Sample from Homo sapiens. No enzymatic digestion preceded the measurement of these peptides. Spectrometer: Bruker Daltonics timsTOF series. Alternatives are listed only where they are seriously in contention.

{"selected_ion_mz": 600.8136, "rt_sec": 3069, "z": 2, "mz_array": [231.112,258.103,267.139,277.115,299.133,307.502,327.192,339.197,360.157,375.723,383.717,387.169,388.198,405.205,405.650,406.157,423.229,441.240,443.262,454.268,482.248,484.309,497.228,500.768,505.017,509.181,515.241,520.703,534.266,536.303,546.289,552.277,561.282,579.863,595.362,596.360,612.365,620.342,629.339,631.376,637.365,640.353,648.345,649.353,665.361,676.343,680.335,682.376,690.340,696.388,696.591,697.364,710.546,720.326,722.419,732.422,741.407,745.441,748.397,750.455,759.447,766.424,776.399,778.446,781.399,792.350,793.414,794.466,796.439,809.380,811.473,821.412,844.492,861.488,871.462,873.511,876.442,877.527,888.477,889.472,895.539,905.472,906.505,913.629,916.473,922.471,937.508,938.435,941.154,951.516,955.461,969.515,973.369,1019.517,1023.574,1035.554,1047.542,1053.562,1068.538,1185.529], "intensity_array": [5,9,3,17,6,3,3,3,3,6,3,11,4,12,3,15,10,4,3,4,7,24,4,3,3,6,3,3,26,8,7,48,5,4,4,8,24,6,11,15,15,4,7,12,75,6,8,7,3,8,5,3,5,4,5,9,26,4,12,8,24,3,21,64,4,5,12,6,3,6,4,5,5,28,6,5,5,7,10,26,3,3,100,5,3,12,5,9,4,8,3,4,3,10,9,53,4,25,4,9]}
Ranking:
#1 FFKELIQEF (prob. 99%)
Modified residues: none; Molecular formula: C60H85N11O15; Organism: Homo sapiens; Residues whose order the peaks leave open: F2-K3
Identified fragments:
m/z 258.103: int QE
m/z 277.115: y(2)-H2O
m/z 405.205: int FKE
m/z 406.157: y(3)-NH3
m/z 423.229: b(3)
m/z 484.309: int KELI
m/z 534.266: b(4)-H2O
m/z 552.277: b(4)
m/z 637.365: a(5)
m/z 648.345: b(5)-NH3
m/z 649.353: y(5)
m/z 665.361: b(5)
m/z 750.455: a(6)
m/z 778.446: b(6)
m/z 888.477: b(7)-H2O
m/z 889.472: b(7)-NH3
m/z 906.505: b(7)
m/z 1035.554: b(8)
m/z 1053.562: y(8)